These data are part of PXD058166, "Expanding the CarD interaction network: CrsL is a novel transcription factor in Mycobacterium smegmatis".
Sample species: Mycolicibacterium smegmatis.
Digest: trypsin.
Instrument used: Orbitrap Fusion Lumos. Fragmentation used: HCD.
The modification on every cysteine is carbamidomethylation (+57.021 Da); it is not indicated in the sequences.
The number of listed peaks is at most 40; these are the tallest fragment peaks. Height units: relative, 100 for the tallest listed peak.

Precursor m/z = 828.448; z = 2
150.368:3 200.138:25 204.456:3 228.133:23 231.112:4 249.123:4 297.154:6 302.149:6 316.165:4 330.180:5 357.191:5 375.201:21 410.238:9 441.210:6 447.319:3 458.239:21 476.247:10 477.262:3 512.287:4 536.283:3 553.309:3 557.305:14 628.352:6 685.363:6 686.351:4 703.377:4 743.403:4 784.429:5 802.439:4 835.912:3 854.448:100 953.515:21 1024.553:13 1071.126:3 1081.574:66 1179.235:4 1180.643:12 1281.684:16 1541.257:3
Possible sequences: {"NLFTVGAVPEVARPW": "near certain, 99%"}
Modifications: none; Formula: C78H118N20O20; Theoretical neutral mass: 1654.8831 Da; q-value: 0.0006; From protein: Fatty acid synthase (MSMEI_4637, I7GCU8); Taxon: Mycolicibacterium smegmatis; Cleavage: one end was not made by the enzyme
Assignments:
* 200.138 = a2
* 228.133 = b2
* 231.112 = int. FT-H2O
* 249.123 = int. FT
* 302.149 = y2
* 357.191 = b3-H2O
* 375.201 = b3
* 458.239 = b4-H2O
* 476.247 = b4
* 477.262 = y8++
* 553.309 = int. PEVAR
* 557.305 = b5-H2O
* 628.352 = y5
* 685.363 = b7-H2O
* 686.351 = b7-NH3
* 703.377 = b7
* 784.429 = b8-H2O
* 802.439 = b8
* 854.448 = y7
* 953.515 = y8
* 1024.553 = y9
* 1081.574 = y10
* 1180.643 = y11
* 1281.684 = y12